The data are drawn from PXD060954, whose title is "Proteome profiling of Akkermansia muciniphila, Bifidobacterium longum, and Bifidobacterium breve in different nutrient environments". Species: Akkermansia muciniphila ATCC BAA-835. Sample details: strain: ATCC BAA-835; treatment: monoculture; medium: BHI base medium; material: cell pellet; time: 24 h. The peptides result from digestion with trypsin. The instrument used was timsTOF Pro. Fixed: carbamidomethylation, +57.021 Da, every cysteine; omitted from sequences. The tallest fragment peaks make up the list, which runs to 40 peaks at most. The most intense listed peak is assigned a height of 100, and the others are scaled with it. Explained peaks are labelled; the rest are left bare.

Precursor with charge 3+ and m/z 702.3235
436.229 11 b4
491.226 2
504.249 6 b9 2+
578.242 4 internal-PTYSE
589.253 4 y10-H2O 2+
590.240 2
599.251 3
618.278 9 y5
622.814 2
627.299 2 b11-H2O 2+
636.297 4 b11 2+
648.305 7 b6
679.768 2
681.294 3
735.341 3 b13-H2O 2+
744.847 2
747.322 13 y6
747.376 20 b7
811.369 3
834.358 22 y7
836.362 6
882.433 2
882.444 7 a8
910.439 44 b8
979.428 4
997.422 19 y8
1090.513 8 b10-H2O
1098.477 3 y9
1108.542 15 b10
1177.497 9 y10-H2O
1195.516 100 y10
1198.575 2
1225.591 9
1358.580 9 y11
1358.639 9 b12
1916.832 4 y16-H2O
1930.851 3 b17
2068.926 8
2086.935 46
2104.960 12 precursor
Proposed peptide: GIHQPDVYPTYSEQDAER [0.99]
Theoretical neutral mass: 2103.9498 Da | Error: -0.5 ppm | Share of listed intensity explained: 78% | Bonds covered: 10 of 17 | Taxon: Akkermansia muciniphila